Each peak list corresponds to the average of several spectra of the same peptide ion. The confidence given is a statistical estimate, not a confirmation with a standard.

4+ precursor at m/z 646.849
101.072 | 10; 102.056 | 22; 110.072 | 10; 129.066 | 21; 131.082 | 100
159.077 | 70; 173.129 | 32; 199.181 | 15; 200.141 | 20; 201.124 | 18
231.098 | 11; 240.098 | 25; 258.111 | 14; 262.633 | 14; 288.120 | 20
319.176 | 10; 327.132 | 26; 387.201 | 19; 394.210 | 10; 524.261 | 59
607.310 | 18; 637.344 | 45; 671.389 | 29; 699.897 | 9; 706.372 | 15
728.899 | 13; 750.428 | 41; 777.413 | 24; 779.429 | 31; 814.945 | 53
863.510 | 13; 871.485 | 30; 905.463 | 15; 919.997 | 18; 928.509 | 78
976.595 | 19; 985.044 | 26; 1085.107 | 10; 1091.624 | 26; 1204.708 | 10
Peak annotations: a2 131.082, y16^2 928.509, b2 159.077, y4 524.261, y14^2 814.945, y5 637.344, y6 750.428, SL-CO internal 173.129, y13^2 779.429, y15^2 871.485, y11^2 671.389, y9 1091.624, y17^2 985.044, EQ-H2O internal 240.098, imm. E 102.056, b3 288.120, y8 976.595, y3 387.201, SL internal 201.124, y16-NH3^2 919.997, y4^2 262.633, EQ internal 258.111, y12^2 728.899, y7 863.510, y2 231.098, y10 1204.708, imm. Q 101.072, y5^2 319.176, y19^2 1085.107, imm. H 110.072
Possible sequences:
1) SAEQSLINLATDHLDLLLIHRPD | very high, 99%
Chemical formula: C113H186N32O37
Theoretical neutral mass: 2583.3657 Da
Share of listed intensity explained: 83%
Cleavages seen: 19 of 22
Organism: Escherichia coli

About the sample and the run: The sample derives from Escherichia coli. Acquired with HCD fragmentation.